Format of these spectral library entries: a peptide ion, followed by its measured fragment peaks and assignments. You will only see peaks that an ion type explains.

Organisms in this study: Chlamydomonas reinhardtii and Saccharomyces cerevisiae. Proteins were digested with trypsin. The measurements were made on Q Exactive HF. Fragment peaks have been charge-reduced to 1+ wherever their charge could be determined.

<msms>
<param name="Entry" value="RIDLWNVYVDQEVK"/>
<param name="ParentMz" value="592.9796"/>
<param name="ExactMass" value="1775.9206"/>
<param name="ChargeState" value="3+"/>
<peak_list>
  <p mz="129.1025" intensity="2993" ann="y1-H2O"/>
  <p mz="136.0759" intensity="5752" ann="Y immonium"/>
  <p mz="147.1129" intensity="2256" ann="y1"/>
  <p mz="159.0917" intensity="2627" ann="W immonium"/>
  <p mz="244.0934" intensity="1980" ann="internal-DQ"/>
  <p mz="246.1828" intensity="1190" ann="y2"/>
  <p mz="373.1361" intensity="1632" ann="internal-DQE"/>
  <p mz="385.2201" intensity="2676" ann="b3"/>
  <p mz="472.2026" intensity="1282" ann="internal-VDQE"/>
  <p mz="498.3033" intensity="5718" ann="b4"/>
  <p mz="618.3107" intensity="3267" ann="y5"/>
  <p mz="684.3808" intensity="2898" ann="b5"/>
  <p mz="717.3796" intensity="4878" ann="y6"/>
  <p mz="770.4276" intensity="1375" ann="a6"/>
  <p mz="798.4260" intensity="10000" ann="b6"/>
  <p mz="869.4969" intensity="2073" ann="a7"/>
  <p mz="880.4429" intensity="6230" ann="y7"/>
  <p mz="897.5000" intensity="4148" ann="b7"/>
</peak_list>
</msms>
Probability correct: 99%